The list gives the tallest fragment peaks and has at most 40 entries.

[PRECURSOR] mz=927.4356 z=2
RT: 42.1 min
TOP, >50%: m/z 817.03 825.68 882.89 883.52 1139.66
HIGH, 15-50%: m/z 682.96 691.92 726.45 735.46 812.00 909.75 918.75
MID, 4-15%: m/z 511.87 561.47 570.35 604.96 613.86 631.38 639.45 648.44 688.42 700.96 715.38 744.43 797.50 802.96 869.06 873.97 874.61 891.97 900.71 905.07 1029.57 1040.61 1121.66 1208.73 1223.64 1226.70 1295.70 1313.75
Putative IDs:
* [+229.1629]-NWTGHGGTVSSSSYNA - 99%
Mods: a TMT 6/10/11-plex tag on the N-terminus; Formula: C76[13C]4H117N22[15N]O28; Calculated monoisotopic mass: 1852.8543 Da; Mass error: +1.3 ppm; Intensity explained: 29%; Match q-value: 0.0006; Organism: Homo sapiens; Measured neutral mass: 1852.857 Da; Order taken from the database: N1-T3, G6-T8, Y14-A16
Matched peaks:
* 715.38 = y7
* 1029.57 = y11
* 1223.64 = y13
* 631.38 = b3
* 688.42 = b4
* 1040.61 = b8
* 1139.66 = b9
* 570.35 = b9(2+)
* 1226.70 = b10
* 613.86 = b10(2+)
* 1313.75 = b11
* 700.96 = b12(2+)
* 744.43 = b13(2+)
* 1121.66 = b9-H2O
* 1208.73 = b10-H2O
* 1295.70 = b11-H2O
* 918.75 = prec-H2O(2+)

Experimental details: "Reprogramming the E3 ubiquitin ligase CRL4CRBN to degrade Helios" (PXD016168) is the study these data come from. Origin (species): Homo sapiens. Experimental condition: run type: fraction series; strain: Jurkat; material: cells; health: T-cell acute lymphoblastic leukemia cell line; time: 4 hours; tmt channels: vehicle (DMSO) x3, ALV1 1 µM, ALV2 1 µM; fraction: 20. The digest was prepared with trypsin. Acquired on Orbitrap Fusion Lumos with CID. Fragments were measured at unit resolution, so match them within 0.5 m/z.